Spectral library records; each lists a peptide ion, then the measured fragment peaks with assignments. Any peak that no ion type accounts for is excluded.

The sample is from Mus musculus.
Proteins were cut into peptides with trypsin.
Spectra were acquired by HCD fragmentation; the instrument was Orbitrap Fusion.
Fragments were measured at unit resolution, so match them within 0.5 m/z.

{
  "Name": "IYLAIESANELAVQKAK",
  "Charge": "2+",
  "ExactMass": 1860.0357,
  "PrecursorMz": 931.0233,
  "mass_to_charge": [129.16,136.13,201.11,249.13,277.15,346.19,390.24,443.24,461.25,462.32,474.29,573.43,644.50,790.39,922.35,1000.57,1071.70,1072.71,1158.55,1287.76,1400.76,1401.69,1471.75,1472.83],
  "rel": [69,45,38,43,100,31,67,26,75,22,33,32,44,68,88,43,52,41,63,85,42,28,16,11],
  "annotation": ["y1-H2O","immonium Y","y2-NH3","a2","b2","y3","b3","b4-H2O","b4","b4 iso1","y4","y5","y6","b7","precursor-H2O(2+)","y9","y10","y10 iso1","y11","y12","y13","y13 iso1","y14","y14 iso1"]
}
ID confidence: 99%

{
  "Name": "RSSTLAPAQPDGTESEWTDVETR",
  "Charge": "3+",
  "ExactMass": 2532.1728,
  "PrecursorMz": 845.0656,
  "mass_to_charge": [129.11,159.02,175.22,258.10,276.15,308.82,357.33,392.75,405.21,406.19,504.28,505.23,517.35,545.37,588.36,616.41,617.39,619.32,620.38,720.40,721.41,784.46,785.43,811.58,884.50,906.47,912.53,913.46,959.35,1035.48,1122.52,1123.55,1233.57,1251.58,1252.58,1352.61,1353.62,1391.60,1409.68,1410.74,1411.66,1524.77,1621.77,1622.80],
  "rel": [8,10,5,7,19,5,15,5,12,4,15,4,5,12,15,100,33,17,5,25,10,23,10,44,22,28,81,46,27,13,28,14,3,11,7,3,1,2,6,3,3,1,5,3],
  "annotation": ["a1","immonium W","y1","y2-H2O","y2","b6(2+)","b7(2+)","b8(2+)","y3","y3 iso1","y4","y4 iso1","a5","b5","a6","b6","b6 iso1","y5","y5 iso1","y6","y6 iso1","b8","b8 iso1","y14(2+)","a9","y7","b9","b9 iso1","y17(2+)","y8","y9","y9 iso1","y10-H2O","y10","y10 iso1","y11","y11 iso1","y12-H2O","y12","y12 iso1","b14","y13","y14","y14 iso1"]
}
ID confidence: 99%

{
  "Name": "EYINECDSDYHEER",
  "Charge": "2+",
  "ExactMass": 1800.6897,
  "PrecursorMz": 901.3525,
  "mass_to_charge": [136.09,175.09,265.18,293.10,304.17,406.18,433.17,553.20,570.29,649.31,698.58,733.43,755.38,892.69,935.37,1050.50,1051.48,1153.47,1154.44,1282.49,1396.56,1397.48,1492.64],
  "rel": [20,52,57,52,21,18,31,14,24,23,38,31,53,100,39,47,24,84,58,33,51,26,4],
  "annotation": ["immonium Y","y1","a2","b2","y2","b3","y3","y4-NH3","y4","b5","y11(2+)","y5","y12(2+)","precursor-H2O(2+)","y7","y8","y8 iso1","y9","y9 iso1","y10","y11","y11 iso1","y12-NH3"]
}
ID confidence: 99%